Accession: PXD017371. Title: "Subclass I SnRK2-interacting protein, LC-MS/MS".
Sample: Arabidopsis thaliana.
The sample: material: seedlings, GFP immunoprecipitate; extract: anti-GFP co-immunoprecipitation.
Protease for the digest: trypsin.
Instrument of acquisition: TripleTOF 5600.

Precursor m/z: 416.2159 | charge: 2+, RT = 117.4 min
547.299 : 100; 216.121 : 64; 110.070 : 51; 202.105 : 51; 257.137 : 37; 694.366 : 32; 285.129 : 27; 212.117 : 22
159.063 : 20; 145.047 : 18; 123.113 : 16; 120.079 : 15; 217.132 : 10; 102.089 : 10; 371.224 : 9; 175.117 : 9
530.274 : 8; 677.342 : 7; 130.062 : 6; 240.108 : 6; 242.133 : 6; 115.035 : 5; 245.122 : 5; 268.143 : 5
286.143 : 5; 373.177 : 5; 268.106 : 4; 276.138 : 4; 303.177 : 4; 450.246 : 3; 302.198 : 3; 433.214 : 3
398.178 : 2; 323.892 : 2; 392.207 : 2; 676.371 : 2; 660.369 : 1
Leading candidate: FHPFAGR
Confidence: 65%
Competing matches: none
What each peak is:
| m/z | ion |
|---|---|
| 110.070 | Imm-H |
| 120.079 | Imm-F |
| 175.117 | y1 |
| 257.137 | a2 |
| 285.129 | b2 |
| 303.177 | y3 |
| 433.214 | y4-NH3 |
| 450.246 | y4 |
| 530.274 | y5-NH3 |
| 547.299 | y5 |